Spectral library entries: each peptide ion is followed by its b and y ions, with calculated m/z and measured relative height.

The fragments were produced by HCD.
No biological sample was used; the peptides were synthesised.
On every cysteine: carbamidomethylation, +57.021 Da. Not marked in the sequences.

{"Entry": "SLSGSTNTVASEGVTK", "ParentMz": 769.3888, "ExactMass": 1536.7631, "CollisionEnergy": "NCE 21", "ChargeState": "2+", "mz": [147.113,201.123,248.160,288.155,345.177,347.229,404.250,432.209,503.264,533.293,553.788,597.304,620.325,625.815,647.299,669.331,691.362,725.873,748.347,790.430,847.416,891.478,918.453,1005.521,1106.569,1134.527,1191.549,1193.601,1250.622,1290.617,1337.654,1391.665], "rel": [5,24,18,12,4,3,13,9,1,7,1,2,27,5,9,100,59,4,8,25,11,19,7,22,22,3,1,10,16,5,20,2], "ann": ["y1","b2","y2","b3","b4","y3","y4","b5","y10^2+","y5","y11^2+","y12^2+","y6","y13^2+","b7","y14^2+","y7","y15^2+","b8","y8","b9","y9","b10","y10","y11","b12","b13","y12","y13","b14","y14","b15"]}

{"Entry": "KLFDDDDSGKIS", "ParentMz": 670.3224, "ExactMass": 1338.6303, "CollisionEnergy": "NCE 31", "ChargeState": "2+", "mz": [219.134,242.186,347.229,389.255,404.250,491.282,504.282,561.259,606.309,617.801,619.309,721.336,734.336,836.363,849.362,936.395,951.390,993.416,1098.459,1121.511,1211.543], "rel": [14,13,6,9,4,9,15,9,2,45,10,4,10,8,25,25,10,100,33,50,15], "ann": ["y2","b2","y3","b3","y4","y5","b4","b10^2+","y6","b11^2+","b5","y7","b6","y8","b7","b8","y9","b9","y10","b10","y11"]}

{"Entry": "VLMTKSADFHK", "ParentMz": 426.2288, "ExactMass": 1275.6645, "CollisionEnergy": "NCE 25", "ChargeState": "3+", "mz": [147.113,213.160,216.124,273.637,284.172,287.175,309.156,344.200,352.672,416.719,431.240,445.248,467.243,532.763,546.267,573.343,589.305,617.304,704.336,832.431,846.439,933.479,1064.519], "rel": [4,16,1,1,2,1,1,1,1,10,8,1,17,100,2,1,49,3,15,6,1,5,1], "ann": ["y1","b2","y3^2+","y4^2+","y2","b5^2+","y5^2+","b3","y6^2+","y7^2+","y3","b4","y8^2+","y9^2+","y4","b5","y10^2+","y5","y6","y7","b8","y8","y9"]}

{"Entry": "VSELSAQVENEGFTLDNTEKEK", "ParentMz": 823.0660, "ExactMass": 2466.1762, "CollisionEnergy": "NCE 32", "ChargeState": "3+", "mz": [147.113,187.108,276.155,316.150,374.695,404.250,429.234,432.209,488.751,516.266,533.293,539.275,587.304,612.809,634.341,641.320,705.841,715.362,748.384,762.862,814.430,827.384,863.411,876.918,940.947,943.473,976.466,976.495,1019.982,1057.516,1076.524,1077.542,1141.045,1184.561,1224.611,1281.632,1410.675,1524.718,1653.760,1752.829], "rel": [11,52,17,68,2,27,17,3,4,9,15,10,6,4,16,9,6,12,56,18,6,41,53,50,32,2,84,84,100,4,36,86,13,25,22,68,18,27,25,11], "ann": ["y1","b2","y2","b3","y6^2+","y3","b4","y7^2+","y8^2+","b5","y4","y9^2+","b6","y10^2+","y5","y11^2+","y12^2+","b7","y6","y13^2+","b8","y14^2+","y7","y15^2+","y16^2+","b9","y17^2+","y8","y18^2+","b10","y19^2+","y9","y20^2+","y21^2+","y10","y11","y12","y13","y14","y15"]}

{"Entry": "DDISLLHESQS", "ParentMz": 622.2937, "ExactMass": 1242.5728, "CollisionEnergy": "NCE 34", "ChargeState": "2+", "mz": [106.050,231.061,234.108,344.145,431.177,450.183,544.261,587.242,657.345,700.326,794.404,813.410,900.442,923.447,1010.479,1013.526], "rel": [40,100,8,28,25,4,9,56,5,26,9,17,57,13,8,6], "ann": ["y1","b2","y2","b3","b4","y4","b5","y5","b6","y6","b7","y7","y8","b8","b9","y9"]}

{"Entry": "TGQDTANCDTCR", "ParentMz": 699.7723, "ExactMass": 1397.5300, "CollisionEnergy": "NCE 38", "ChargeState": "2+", "mz": [159.076,175.119,287.135,402.162,436.197,551.224,711.255,825.298,896.335,997.383,1112.410], "rel": [33,11,15,12,67,28,44,100,73,76,63], "ann": ["b2","y1","b3","b4","y3","y4","y5","y6","y7","y8","y9"]}

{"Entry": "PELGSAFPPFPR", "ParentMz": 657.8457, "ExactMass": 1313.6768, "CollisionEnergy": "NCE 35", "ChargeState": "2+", "mz": [175.119,227.103,272.172,340.187,516.293,555.277,613.346,702.346,760.414,799.398,831.451,918.483,975.505,1088.589,1217.631], "rel": [39,100,18,22,12,5,71,5,24,4,19,18,43,49,13], "ann": ["y1","b2","y2","b3","y4","b6","y5","b7","y6","b8","y7","y8","y9","y10","y11"]}

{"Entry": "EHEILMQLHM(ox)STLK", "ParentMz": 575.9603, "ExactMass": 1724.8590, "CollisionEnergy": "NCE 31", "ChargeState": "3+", "mz": [147.113,260.197,267.109,361.245,366.689,377.184,396.151,423.231,448.277,487.260,509.235,552.781,595.312,609.323,622.320,665.865,730.386,732.371,753.360,845.455,881.419,973.514,1104.554,1217.638], "rel": [88,18,100,10,23,6,47,6,8,9,19,28,39,42,36,24,46,57,16,27,9,19,7,6], "ann": ["y1","y2","b2","y3","y6^2+","b6^2+","b3","y7^2+","y4","y8^2+","b4","y9^2+","y5","y10^2+","b5","y11^2+","y12^2+","y6","b6","y7","b7","y8","y9","y10"]}

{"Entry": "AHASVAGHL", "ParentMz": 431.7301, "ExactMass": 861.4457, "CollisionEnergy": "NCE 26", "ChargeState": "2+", "mz": [132.102,209.103,269.161,280.140,366.183,396.212,583.320,594.299,654.357], "rel": [27,100,17,22,31,52,30,19,88], "ann": ["y1","b2","y2","b3","b8^2+","y8^2+","y6","b7","y7"]}

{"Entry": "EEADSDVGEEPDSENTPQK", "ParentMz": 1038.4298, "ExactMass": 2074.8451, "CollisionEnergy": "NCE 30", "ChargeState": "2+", "mz": [147.113,259.092,275.171,330.130,372.224,445.157,473.272,508.238,532.189,587.315,647.216,716.357,746.284,918.416,932.348,1015.469,1061.391,1144.512,1273.554,1330.576,1429.644,1544.671,1631.703,1746.730], "rel": [2,18,3,8,48,8,12,2,5,12,21,5,11,4,6,100,5,33,14,95,22,8,6,3], "ann": ["y1","b2","y2","b3","y3","b4","y4","y9^2+","b5","y5","b6","y6","b7","y8","b9","y9","b10","y10","y11","y12","y13","y14","y15","y16"]}

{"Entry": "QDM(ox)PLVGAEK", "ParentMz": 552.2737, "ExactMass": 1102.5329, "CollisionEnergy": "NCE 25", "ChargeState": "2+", "mz": [147.113,244.093,276.155,347.193,357.213,391.128,404.214,430.731,488.244,503.282,601.265,616.366,700.333,713.419,860.455,957.435,975.482], "rel": [7,11,5,3,11,12,63,11,2,23,1,6,3,100,16,1,8], "ann": ["y1","b2","y2","y3","y7^2+","b3","y4","y8^2+","y9^2+","y5","b5","y6","b6","y7","y8","b9","y9"]}

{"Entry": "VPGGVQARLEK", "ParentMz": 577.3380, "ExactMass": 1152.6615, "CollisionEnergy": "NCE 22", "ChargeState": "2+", "mz": [147.113,197.128,254.150,276.155,311.171,410.240,450.767,479.277,504.285,527.804,538.298,609.336,616.378,744.436,765.437,843.505,900.526,957.548,1007.563,1054.600], "rel": [5,4,1,1,2,3,1,9,8,100,1,1,2,6,1,1,1,14,5,2], "ann": ["y1","b2","b3","y2","b4","b5","y8^2+","y9^2+","b10^2+","y10^2+","b6","b7","y5","y6","b8","y7","y8","y9","b10","y10"]}

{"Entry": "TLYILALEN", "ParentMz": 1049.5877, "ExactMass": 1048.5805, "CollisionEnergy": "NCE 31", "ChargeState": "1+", "mz": [133.061,215.139,262.103,375.187,378.202,491.286,604.370,675.408,788.492], "rel": [2,45,6,5,100,44,13,19,2], "ann": ["y1","b2","y2","y3","b3","b4","b5","b6","b7"]}

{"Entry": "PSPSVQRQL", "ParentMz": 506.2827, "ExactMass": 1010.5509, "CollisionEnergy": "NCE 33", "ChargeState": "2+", "mz": [132.102,185.092,260.160,282.145,322.198,365.714,369.177,414.240,416.262,440.735,457.756,468.245,544.320,596.304,643.389,730.421,752.405,827.473,880.464,914.505], "rel": [2,44,1,1,1,1,1,100,7,1,9,1,21,2,23,47,1,94,1,27], "ann": ["y1","b2","y2","b3","y5^2+","y6^2+","b4","y7^2+","y3","b8^2+","y8^2+","b5","y4","b6","y5","y6","b7","y7","b8","y8"]}